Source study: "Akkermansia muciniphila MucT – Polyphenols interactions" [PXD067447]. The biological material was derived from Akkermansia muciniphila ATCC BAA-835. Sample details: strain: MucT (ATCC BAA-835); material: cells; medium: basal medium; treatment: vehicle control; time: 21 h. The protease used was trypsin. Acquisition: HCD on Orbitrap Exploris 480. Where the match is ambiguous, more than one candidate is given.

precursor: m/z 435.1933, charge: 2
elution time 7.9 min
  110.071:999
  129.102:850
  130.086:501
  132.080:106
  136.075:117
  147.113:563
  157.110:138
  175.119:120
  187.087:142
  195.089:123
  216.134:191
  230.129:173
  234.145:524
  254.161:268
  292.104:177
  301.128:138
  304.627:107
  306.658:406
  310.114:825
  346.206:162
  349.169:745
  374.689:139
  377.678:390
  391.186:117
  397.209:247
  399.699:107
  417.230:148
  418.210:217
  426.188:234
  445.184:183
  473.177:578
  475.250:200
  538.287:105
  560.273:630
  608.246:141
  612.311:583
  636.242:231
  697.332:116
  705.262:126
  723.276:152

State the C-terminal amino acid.
K (lysine).

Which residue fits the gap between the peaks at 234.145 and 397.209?
The step is 163.064; tyrosine (Y) has residue mass 163.063 and matches it.

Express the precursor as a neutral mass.
868.372 Da [(m/z − 1.00728) × 2].

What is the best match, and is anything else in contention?
DGHYYSK, probability 99%

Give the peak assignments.
147.113 -> y1; 234.145 -> y2; 397.209 -> y3; 560.273 -> y4; 697.332 -> y5; 349.169 -> y5++; 377.678 -> y6++; 310.114 -> b3; 473.177 -> b4; 636.242 -> b5; 723.276 -> b6; 129.102 -> y1-H2O; 130.086 -> y1-NH3; 216.134 -> y2-H2O; 292.104 -> b3-H2O; 705.262 -> b6-H2O; 445.184 -> a4; 608.246 -> a5; 426.188 -> precursor-H2O++; 195.089 -> int. GH; 301.128 -> int. HY; 110.071 -> imm H; 136.075 -> imm Y

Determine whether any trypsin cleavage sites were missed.
None were missed.

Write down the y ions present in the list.
y1, y2, y3, y4, y5 and y6.